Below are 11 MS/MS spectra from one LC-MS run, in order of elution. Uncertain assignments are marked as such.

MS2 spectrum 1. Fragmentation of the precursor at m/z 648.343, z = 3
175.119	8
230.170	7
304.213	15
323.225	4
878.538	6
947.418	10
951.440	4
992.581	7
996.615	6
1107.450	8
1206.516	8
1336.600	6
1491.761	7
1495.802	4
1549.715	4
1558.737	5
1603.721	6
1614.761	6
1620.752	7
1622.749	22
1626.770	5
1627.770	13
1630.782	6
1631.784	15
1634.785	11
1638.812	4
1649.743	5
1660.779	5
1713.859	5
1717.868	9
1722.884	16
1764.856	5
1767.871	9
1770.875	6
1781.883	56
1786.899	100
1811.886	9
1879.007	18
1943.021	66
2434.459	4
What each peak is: 175.12 is y1; 304.21 is y2++; 878.54 is y5; 951.44 is b5; 992.58 is y6; 1336.60 is b9; 1943.02 is prec
Likeliest peptide: [+304.2071]-C[+57.0215]LEEN[+0.9840]NGVDK[+304.2071]R, probability 30%; or [+304.2071]-C[+57.0215]IEEN[+0.9840]NGVDK[+304.2071]R, probability 30%
The I/L forms fit the peaks equally well.

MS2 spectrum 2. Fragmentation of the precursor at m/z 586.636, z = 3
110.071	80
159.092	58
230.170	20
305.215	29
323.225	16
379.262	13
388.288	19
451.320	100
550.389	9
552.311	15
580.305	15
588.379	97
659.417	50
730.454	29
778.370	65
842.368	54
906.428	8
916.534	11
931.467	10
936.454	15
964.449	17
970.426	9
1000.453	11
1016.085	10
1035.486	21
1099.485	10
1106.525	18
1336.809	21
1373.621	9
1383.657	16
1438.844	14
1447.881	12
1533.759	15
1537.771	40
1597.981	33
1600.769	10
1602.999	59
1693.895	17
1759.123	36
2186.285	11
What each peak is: 110.07 is imm H; 159.09 is imm W; 305.22 is intact tag; 451.32 is y1; 552.31 is a2; 580.31 is b2; 588.38 is y2; 659.42 is y3; 730.45 is y4; 778.37 is b4-CH4SO; 842.37 is b4; 916.53 is y5; 964.45 is b5-CH4SO; 1035.49 is b6-CH4SO; 1099.49 is b6; 1106.53 is b7-CH4SO
Likeliest peptide: [+304.2071]-GW[+31.9898]M[+15.9949]DWAAHK[+304.2071], probability 90%
Matched intensity: 61%; Stretches of unproven order: G1-W2, M3-D4

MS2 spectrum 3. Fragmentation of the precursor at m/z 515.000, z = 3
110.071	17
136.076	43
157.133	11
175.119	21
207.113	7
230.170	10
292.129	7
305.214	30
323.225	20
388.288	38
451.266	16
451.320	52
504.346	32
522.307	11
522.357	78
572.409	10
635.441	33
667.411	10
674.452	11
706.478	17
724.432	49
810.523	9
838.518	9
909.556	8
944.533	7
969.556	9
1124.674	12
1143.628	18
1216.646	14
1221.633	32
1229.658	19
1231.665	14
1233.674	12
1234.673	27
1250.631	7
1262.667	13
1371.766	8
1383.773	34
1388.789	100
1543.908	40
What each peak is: 136.08 is imm Y; 292.13 is internal-AYG; 305.21 is intact tag; 451.32 is y1; 504.35 is b2; 522.36 is y2; 635.44 is y3; 667.41 is b3; 706.48 is y4; 724.43 is b4
Likeliest peptide: K[+304.2071]AYGLALAK[+304.2071], probability 90%; or [+304.2071]-KAYGLALAK[+304.2071], probability 5%
These differ only in where the modification sits.
Matched intensity: 38%; Stretches of unproven order: K1-A2

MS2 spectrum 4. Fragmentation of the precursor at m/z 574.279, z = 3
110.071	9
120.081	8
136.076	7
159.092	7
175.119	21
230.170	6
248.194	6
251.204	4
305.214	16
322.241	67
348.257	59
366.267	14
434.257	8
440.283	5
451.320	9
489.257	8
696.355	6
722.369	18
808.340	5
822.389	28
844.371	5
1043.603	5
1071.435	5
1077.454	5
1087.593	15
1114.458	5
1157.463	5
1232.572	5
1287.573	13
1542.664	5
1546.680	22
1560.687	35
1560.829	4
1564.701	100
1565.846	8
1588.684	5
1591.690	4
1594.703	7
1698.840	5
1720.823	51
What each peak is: 120.08 is imm F; 159.09 is imm W; 175.12 is y1; 305.21 is intact tag; 434.26 is b1; 489.26 is y3; 822.39 is y6; 1157.46 is y9-NH3; 1232.57 is b8; 1287.57 is y10; 1720.82 is prec
Likeliest peptide: [+304.2071]-EISQDGFEWQR plus a sodium ion in place of a proton (+21.982 Da), site not determined, probability 40%

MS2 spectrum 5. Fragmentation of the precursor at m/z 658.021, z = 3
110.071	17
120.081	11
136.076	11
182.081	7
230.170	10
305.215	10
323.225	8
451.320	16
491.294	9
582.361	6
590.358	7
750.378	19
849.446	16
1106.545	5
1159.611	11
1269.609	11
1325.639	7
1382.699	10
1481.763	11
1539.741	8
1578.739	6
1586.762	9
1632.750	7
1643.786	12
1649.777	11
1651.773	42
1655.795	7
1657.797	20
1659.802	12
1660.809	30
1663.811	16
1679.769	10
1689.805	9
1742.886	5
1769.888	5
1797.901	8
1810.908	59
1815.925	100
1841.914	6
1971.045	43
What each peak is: 136.08 is imm Y; 305.22 is intact tag; 451.32 is y1; 491.29 is b1; 590.36 is b2; 1106.55 is y7; 1269.61 is y8; 1382.70 is y9; 1481.76 is y10
Likeliest peptide: [+304.2071]-WVIYTTEMNGK[+304.2071] + a sodium ion in place of a proton (+21.982 Da) (site open), probability 40%

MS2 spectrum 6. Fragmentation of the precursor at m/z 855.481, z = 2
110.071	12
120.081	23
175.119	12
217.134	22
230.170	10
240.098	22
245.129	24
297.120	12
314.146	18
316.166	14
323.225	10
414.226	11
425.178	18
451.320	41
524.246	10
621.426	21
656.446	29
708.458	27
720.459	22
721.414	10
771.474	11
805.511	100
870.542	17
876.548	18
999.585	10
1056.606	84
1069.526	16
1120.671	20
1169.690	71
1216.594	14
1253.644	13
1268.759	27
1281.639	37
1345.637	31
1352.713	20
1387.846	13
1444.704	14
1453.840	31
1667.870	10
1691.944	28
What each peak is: 175.12 is y1; 240.10 is b2-NH3; 297.12 is b3-NH3; 314.15 is b3; 425.18 is b4-NH3; 524.25 is b5-NH3; 656.45 is y6; 771.47 is y7; 870.54 is y8; 999.59 is y9; 1056.61 is y10; 1169.69 is y11; 1268.76 is y12; 1453.84 is y14
Likeliest peptide: QQGQVLGEVDLVGIVR, probability 99%
Matched intensity: 39%; Stretches of unproven order: L11-V15

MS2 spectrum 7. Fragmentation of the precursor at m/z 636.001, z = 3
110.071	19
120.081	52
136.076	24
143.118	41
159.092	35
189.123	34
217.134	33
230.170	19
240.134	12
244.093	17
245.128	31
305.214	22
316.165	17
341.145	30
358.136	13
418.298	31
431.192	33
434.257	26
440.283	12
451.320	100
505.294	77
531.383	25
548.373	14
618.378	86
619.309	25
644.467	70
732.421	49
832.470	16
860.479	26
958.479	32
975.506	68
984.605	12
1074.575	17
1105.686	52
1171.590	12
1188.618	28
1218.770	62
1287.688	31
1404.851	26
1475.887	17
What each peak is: 120.08 is imm F; 189.12 is y2; 217.13 is internal-PF-CO; 244.09 is internal-QD; 245.13 is internal-PF; 305.21 is intact tag; 316.17 is internal-PFA; 358.14 is internal-NQD; 431.19 is internal-PFAN[+0.9840]; 434.26 is b1; 505.29 is b2; 618.38 is b3; 619.31 is y6; 732.42 is b4; 860.48 is b5; 958.48 is b6-NH3; 975.51 is b6; 1074.58 is b7; 1171.59 is b8-NH3; 1188.62 is b8; 1287.69 is b9
Likeliest peptide: [+304.2071]-EALNQDVNVPFAN[+0.9840]GI, probability 90%
Matched intensity: 54%; Stretches of unproven order: P10-N13, G14-I15

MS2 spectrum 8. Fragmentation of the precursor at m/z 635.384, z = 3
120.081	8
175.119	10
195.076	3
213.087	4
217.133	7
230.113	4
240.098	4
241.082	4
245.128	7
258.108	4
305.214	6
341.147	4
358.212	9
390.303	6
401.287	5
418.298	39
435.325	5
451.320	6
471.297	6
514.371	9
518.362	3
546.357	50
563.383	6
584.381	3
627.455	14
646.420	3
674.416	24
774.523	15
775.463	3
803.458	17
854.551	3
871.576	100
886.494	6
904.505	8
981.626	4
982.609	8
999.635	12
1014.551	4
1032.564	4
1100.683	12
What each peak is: 120.08 is imm F; 175.12 is y1; 217.13 is internal-PF-CO; 230.11 is internal-TQ; 240.10 is internal-QE-H2O; 245.13 is internal-PF; 258.11 is internal-QE; 305.21 is intact tag; 358.21 is internal-PFL; 390.30 is a1; 401.29 is y3; 418.30 is b1; 471.30 is internal-PFLL; 514.37 is y4; 518.36 is a2; 546.36 is b2; 584.38 is internal-PFLLL; 627.46 is y5; 646.42 is a3; 674.42 is b3; 774.52 is y6; 775.46 is a4; 803.46 is b4; 854.55 is y7-NH3; 871.58 is y7; 886.49 is b5-H2O; 904.51 is b5; 982.61 is y8-NH3; 999.64 is y8; 1014.55 is b6-H2O; 1032.56 is b6; 1100.68 is y9
Likeliest peptide: [+304.2071]-LQQETQPFLLLLR at M+1, probability 99%
Matched intensity: 92%; Stretches of unproven order: none

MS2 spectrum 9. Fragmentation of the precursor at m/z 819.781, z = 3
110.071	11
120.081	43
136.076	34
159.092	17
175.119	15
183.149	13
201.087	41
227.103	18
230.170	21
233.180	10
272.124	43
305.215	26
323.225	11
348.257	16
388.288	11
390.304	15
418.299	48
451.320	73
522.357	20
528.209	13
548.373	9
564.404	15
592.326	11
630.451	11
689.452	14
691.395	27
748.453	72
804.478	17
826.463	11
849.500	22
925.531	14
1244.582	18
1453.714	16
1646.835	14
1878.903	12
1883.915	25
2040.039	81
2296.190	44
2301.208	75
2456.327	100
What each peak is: none
Likeliest peptide: no peptide assigned

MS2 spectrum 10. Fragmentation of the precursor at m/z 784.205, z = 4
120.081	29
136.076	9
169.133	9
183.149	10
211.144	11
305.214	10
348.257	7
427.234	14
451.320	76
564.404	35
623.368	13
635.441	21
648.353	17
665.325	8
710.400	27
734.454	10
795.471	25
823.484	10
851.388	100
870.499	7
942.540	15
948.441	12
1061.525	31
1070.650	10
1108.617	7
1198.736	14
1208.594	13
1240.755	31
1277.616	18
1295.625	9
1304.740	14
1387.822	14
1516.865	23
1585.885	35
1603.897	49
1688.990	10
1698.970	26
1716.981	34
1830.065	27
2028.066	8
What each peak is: 120.08 is imm F; 183.15 is internal-LP-CO; 211.14 is internal-LP; 305.21 is intact tag; 348.26 is a1; 451.32 is y1; 623.37 is y3; 710.40 is y4; 823.48 is y5; 1070.65 is b4; 1108.62 is y8; 1240.76 is b6; 1304.74 is y10; 1387.82 is b7; 1516.87 is b8; 1585.89 is b9-H2O; 1603.90 is b9; 1688.99 is a10; 1698.97 is b10-H2O; 1716.98 is b10; 1830.07 is b11
Likeliest peptide: [+304.2071]-AK[+304.2071]FDGIFESLLPVN[+0.9840]GLLSGDK[+304.2071], probability 90%
Matched intensity: 56%; Stretches of unproven order: A1-D4, G5-I6, P12-V13, N14-L16, G19-D20

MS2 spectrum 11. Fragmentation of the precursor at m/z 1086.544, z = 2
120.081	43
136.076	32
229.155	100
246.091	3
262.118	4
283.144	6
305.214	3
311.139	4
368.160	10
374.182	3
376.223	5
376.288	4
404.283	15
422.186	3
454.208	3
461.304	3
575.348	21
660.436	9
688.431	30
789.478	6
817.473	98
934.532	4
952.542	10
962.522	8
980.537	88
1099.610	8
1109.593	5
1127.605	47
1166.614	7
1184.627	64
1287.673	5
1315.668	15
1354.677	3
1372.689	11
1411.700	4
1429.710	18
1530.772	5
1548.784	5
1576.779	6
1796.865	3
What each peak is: 120.08 is imm F; 136.08 is imm Y; 229.16 is y2; 246.09 is internal-GMG; 262.12 is internal-GGF; 283.14 is internal-YF-CO; 305.21 is intact tag; 311.14 is internal-YF; 368.16 is internal-YFG; 376.22 is y3; 376.29 is a1; 404.28 is b1; 461.30 is b2; 575.35 is b3; 660.44 is a4; 688.43 is b4; 789.48 is a5; 817.47 is b5; 952.54 is a6; 962.52 is b6-H2O; 980.54 is b6; 1099.61 is a7; 1109.59 is b7-H2O; 1127.61 is b7; 1166.61 is b8-H2O; 1184.63 is b8; 1287.67 is a9; 1315.67 is b9; 1354.68 is b10-H2O; 1372.69 is b10; 1411.70 is b11-H2O; 1429.71 is b11; 1548.78 is a12; 1576.78 is b12; 1796.87 is b14
Likeliest peptide: [+304.2071]-VGNIEYFGMGGFYGFPL, probability 99%
Matched intensity: 98%; Stretches of unproven order: Y13-G14, P16-L17

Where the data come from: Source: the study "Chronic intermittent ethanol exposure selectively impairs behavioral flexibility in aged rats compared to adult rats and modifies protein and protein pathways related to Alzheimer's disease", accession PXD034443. Species sampled: Rattus norvegicus. Protein cleavage by trypsin. The mass spectrometer used for acquisition was Q Exactive HF.